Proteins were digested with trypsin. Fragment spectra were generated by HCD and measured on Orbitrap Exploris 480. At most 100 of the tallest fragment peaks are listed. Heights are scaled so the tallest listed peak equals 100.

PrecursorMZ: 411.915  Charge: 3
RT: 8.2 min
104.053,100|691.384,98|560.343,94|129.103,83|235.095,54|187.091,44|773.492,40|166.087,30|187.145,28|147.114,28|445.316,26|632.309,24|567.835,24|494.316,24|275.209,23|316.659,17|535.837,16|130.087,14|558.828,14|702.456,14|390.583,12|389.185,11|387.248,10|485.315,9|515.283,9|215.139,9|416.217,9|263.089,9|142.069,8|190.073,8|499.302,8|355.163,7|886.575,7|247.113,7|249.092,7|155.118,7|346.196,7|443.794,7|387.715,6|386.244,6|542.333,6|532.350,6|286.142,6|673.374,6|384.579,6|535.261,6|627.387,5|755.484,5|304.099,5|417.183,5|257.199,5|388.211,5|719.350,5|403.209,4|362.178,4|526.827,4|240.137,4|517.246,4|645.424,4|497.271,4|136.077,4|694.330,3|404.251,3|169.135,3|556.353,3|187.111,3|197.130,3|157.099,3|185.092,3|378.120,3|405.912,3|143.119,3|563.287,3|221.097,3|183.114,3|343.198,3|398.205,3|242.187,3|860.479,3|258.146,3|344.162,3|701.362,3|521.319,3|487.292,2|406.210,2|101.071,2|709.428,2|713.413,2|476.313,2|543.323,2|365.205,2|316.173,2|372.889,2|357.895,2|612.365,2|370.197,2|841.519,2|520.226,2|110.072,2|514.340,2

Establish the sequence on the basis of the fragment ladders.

With m/z 411.915 and charge 3+, the precursor has a neutral mass of 1232.723 Da.

y ions, from the C-terminus, starting at water plus a proton (19.018):
y1 147.114: +128.096 = K
y2 275.209: +128.095 = K
y3 404.251: +129.042 = E
y4 532.350: +128.099 = K
y5 645.424: +113.074 = L/I
y6 702.456: +57.032 = G
y7 773.492: +71.036 = A
y8 886.575: +113.083 = L/I
The whole peptide (MH+) lies 347.16 above the last y ion, matching residues left unassigned

What the steps support is [347.16 Da]LAGLKEKK; they leave the rest open. Read L as L or I.

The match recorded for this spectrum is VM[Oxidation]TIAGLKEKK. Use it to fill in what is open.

- VM[Oxidation]T: calculated 347.151, observed 347.16
Total: 1232.716 Da calculated, 1232.723 Da from the precursor.

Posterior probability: 0.99
Peak identities: y1 +K 147.114, y2 +K 275.209, y3 +E 404.251, y4 +K 532.350, y5 +L 645.424, y6 +G 702.456, y7 +A 773.492, y7++ 387.248, y8 +I 886.575, y8++ 443.794, y9++ +T 494.316, y10++ +M[Oxidation] 567.835, b2 +VM[Oxidation] 247.113, y1-H2O 129.103, y1-NH3 130.087, y2-H2O 257.199, y3-H2O 386.244, y4-H2O 514.340, y7-H2O 755.484, y9-H2O++ 485.315, y10-CH4SO++ 535.837, y10-H2O++ 558.828, b2-CH4SO 183.114, parent-CH4SO+++ 390.583, parent-H2O+++ 405.912, int. TIAG 343.198, int. M[Oxidation]TI 362.178, imm. M 104.053
Probably co-isolated: DKTAVSPEQMK (3+), giving b4 416.217, b5 515.283, y4 535.261, y5 632.309